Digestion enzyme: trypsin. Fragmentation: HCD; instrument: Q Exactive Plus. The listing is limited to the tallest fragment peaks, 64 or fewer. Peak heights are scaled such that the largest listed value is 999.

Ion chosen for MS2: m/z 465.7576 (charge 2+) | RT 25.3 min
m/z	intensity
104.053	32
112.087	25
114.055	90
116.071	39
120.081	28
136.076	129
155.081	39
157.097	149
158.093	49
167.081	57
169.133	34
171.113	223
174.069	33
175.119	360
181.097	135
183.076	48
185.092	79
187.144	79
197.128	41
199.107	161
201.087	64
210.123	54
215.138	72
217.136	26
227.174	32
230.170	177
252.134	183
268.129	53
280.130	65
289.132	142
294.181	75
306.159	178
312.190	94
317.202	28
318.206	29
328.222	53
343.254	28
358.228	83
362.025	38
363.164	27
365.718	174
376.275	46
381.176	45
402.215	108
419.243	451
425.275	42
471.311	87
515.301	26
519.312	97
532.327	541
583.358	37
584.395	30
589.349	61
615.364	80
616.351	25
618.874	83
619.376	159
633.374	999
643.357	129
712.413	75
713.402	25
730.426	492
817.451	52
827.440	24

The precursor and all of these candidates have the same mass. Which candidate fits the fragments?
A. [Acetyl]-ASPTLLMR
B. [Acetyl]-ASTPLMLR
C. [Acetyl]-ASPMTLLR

Choice A, [Acetyl]-ASPTLLMR. Matched fragment ions of the b and y series: 10 for A, 8 for B and 7 for C.

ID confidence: 0.99
Peaks accounted for: 104.053: Imm-M | 112.087: Imm-R-NH3 | 114.055: b1+ | 157.097: int. SP-CO | 158.093: y1-NH3+ | 167.081: int. SP-H2O | 171.113: int. PT-CO | 175.119: y1+ | 181.097: int. PT-H2O | 183.076: b2-H2O+ | 185.092: int. SP | 187.144: int. TL-CO | 197.128: int. TL-H2O | 199.107: int. PT | 201.087: b2+ | 215.138: int. TL | 227.174: int. LL | 280.130: b3-H2O+ | 289.132: y2-NH3+ | 294.181: int. PTL-H2O | 306.159: y2+ | 312.190: int. PTL | 328.222: int. TLL | 365.718: y6++ | 381.176: b4-H2O+ | 402.215: y3-NH3+ | 419.243: y3+ | 425.275: int. PTLL | 515.301: y4-NH3+ | 532.327: y4+ | 615.364: y5-H2O+ | 616.351: y5-NH3+ | 633.374: y5+ | 712.413: y6-H2O+ | 713.402: y6-NH3+ | 730.426: y6+ | 817.451: y7+